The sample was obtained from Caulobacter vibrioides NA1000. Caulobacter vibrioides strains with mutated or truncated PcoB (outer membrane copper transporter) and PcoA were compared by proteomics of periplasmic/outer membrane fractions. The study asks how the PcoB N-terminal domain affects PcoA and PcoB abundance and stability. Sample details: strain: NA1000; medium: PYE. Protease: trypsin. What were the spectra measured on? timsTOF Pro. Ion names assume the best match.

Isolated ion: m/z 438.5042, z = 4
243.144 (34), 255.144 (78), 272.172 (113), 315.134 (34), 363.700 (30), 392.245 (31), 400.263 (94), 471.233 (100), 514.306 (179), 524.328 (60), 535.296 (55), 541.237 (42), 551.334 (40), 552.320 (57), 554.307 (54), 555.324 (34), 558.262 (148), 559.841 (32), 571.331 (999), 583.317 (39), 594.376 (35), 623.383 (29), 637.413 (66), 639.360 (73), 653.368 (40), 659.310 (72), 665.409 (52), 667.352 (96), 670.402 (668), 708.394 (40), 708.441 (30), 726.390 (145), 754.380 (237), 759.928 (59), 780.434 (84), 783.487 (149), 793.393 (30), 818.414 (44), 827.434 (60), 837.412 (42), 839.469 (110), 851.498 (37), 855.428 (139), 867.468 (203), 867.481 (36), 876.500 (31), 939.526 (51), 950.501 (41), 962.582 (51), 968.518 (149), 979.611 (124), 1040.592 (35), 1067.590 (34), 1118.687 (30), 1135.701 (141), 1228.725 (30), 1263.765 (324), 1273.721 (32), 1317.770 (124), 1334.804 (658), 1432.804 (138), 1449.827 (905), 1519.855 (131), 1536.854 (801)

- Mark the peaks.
  272.172 -> y2 +PR, 400.263 -> y3 +K, 514.306 -> y4 +N, 571.331 -> y5 +G, 670.402 -> y6 +V, 783.487 -> y7 +L, 392.245 -> y7^2, 979.611 -> y9 +PV, 1135.701 -> y10 +R, 1263.765 -> y11 +Q, 1334.804 -> y12 +A, 1449.827 -> y13 +D, 1536.854 -> y14 +S, 968.518 -> b9, 255.144 -> y2-NH3, 554.307 -> y5-NH3, 653.368 -> y6-NH3, 962.582 -> y9-NH3, 1118.687 -> y10-NH3, 559.841 -> y10-NH3^2, 1317.770 -> y12-NH3, 1432.804 -> y13-NH3, 1519.855 -> y14-NH3, 759.928 -> y14-H2O^2, 754.380 -> b7-H2O, 950.501 -> b9-H2O, 667.352 -> b13-H2O^2, 780.434 -> b15-NH3^2, 243.144 -> internal NK, 471.233 -> internal DAQR

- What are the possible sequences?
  {"ITSDAQRPVLVGNKPR": "very strong, 99%"}

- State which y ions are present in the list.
  y2, y3, y4, y5, y6, y7, y9, y10, y11, y12, y13 and y14.